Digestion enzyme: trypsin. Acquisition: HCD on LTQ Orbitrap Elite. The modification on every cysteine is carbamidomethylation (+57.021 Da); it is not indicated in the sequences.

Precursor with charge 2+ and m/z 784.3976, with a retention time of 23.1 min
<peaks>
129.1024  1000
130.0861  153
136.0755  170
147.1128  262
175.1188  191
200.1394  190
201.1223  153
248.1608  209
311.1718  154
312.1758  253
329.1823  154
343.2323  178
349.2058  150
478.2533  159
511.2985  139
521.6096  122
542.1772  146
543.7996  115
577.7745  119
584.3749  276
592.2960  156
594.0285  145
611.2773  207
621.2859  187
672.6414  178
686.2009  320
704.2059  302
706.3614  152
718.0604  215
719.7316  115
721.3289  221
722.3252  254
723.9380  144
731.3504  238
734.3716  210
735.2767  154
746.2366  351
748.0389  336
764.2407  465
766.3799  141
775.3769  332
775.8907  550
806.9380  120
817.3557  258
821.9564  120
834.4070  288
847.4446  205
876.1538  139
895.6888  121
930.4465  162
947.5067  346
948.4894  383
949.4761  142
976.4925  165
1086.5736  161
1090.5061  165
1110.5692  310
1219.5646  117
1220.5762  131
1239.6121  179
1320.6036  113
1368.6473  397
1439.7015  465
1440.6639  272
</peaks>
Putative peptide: KAEQ[+0.9840]YLLENETTK
Chance of being right: 99%
Other possibilities: none found
Modifications: deamidation on Q4 | Formula: C68H110N16O26 | Theoretical neutral mass: 1566.7777 Da | Mass error: +1.9 ppm | Share of listed intensity explained: 48% | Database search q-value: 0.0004 | Observed mass: 1566.781 Da
Assignments:
<peaks>
129.1024  1000 <y1-H2O+>
130.0861  153 <y1-NH3+>
136.0755  170 <imm Y>
147.1128  262 <y1+>
175.1188  191 <unassigned>
200.1394  190 <b2+>
201.1223  153 <unassigned>
248.1608  209 <y2+>
311.1718  154 <b3-H2O+>
312.1758  253 <unassigned>
329.1823  154 <b3+>
343.2323  178 <unassigned>
349.2058  150 <y3+>
478.2533  159 <y4+>
511.2985  139 <unassigned>
521.6096  122 <unassigned>
542.1772  146 <unassigned>
543.7996  115 <unassigned>
577.7745  119 <unassigned>
584.3749  276 <unassigned>
592.2960  156 <y5+>
594.0285  145 <unassigned>
611.2773  207 <unassigned>
621.2859  187 <b5+>
672.6414  178 <unassigned>
686.2009  320 <unassigned>
704.2059  302 <unassigned>
706.3614  152 <unassigned>
718.0604  215 <unassigned>
719.7316  115 <unassigned>
721.3289  221 <y6+>
722.3252  254 <unassigned>
723.9380  144 <unassigned>
731.3504  238 <unassigned>
734.3716  210 <b6+>
735.2767  154 <unassigned>
746.2366  351 <unassigned>
748.0389  336 <unassigned>
764.2407  465 <unassigned>
766.3799  141 <unassigned>
775.3769  332 <prec-H2O++>
775.8907  550 <prec-NH3++>
806.9380  120 <unassigned>
817.3557  258 <unassigned>
821.9564  120 <unassigned>
834.4070  288 <y7+>
847.4446  205 <b7+>
876.1538  139 <unassigned>
895.6888  121 <unassigned>
930.4465  162 <unassigned>
947.5067  346 <y8+>
948.4894  383 <unassigned>
949.4761  142 <unassigned>
976.4925  165 <b8+>
1086.5736  161 <unassigned>
1090.5061  165 <unassigned>
1110.5692  310 <y9+>
1219.5646  117 <b10+>
1220.5762  131 <b10+ 13C>
1239.6121  179 <y10+>
1320.6036  113 <unassigned>
1368.6473  397 <y11+>
1439.7015  465 <y12+>
1440.6639  272 <unassigned>
</peaks>